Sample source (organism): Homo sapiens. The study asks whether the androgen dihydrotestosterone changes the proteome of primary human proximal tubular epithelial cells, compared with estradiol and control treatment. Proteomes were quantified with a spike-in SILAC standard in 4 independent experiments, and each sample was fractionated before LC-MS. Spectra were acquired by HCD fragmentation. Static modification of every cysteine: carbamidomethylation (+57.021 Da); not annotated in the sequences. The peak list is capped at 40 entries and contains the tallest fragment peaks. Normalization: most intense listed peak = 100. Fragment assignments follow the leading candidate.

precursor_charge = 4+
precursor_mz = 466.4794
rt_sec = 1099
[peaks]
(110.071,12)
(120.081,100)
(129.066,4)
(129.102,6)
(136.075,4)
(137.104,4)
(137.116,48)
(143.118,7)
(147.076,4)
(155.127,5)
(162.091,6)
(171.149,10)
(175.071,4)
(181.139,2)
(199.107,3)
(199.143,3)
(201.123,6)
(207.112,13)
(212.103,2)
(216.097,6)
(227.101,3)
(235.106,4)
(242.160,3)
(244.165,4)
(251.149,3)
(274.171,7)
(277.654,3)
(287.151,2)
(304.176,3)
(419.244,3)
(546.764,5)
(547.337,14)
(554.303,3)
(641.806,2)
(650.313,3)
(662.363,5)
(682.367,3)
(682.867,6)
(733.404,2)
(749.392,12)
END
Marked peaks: 244.165 = y2 +PK; 547.337 = y4 +FR; 274.171 = y4++; 662.363 = y5 +D; 749.392 = y6 +S; 650.313 = y11++; 235.106 = b2 +FS; 129.102 = y1-H2O; 641.806 = y11-NH3++; 207.112 = a2; 147.076 = int. SS-CO; 175.071 = int. SS; 216.097 = int. SQ; 251.149 = int. IH; 304.176 = int. FR; 110.071 = H immonium; 120.081 = F immonium
First choice: FSSQIHNNGQSDFRPK as its M+1 isotope [0.90]
Modifications: none; Monoisotopic mass: 1860.8867 Da; From protein: Lysyl oxidase homolog 2 (LOXL2, Q9Y4K0); Organism: Homo sapiens; Neutral mass: 1861.888 Da (M+1 peak); Order not shown by the fragments: F1-S2, S3-I5, H6-Q10, F13-R14, P15-K16